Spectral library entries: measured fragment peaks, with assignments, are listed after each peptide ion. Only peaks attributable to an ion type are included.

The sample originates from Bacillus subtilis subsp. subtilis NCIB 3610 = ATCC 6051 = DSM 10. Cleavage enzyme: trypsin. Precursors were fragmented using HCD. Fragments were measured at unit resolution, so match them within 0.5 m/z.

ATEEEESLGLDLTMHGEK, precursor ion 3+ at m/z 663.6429
284.11 319 b3-H2O
333.20 382 y3
408.32 138 y7(2+)
413.16 131 b4-H2O
431.08 133 b4
470.11 462 y4
471.05 180 y4 13C
550.85 176 y10(2+)
601.18 374 y5
607.40 190 y11(2+)
635.30 183 b12-H2O(2+)
650.94 124 y12(2+)
702.22 425 y6
715.22 120 y13(2+)
815.33 388 y7
930.44 774 y8
931.37 244 y8 13C
1043.34 170 y9
1100.53 999 y10
1101.55 389 y10 13C
Match confidence: 99%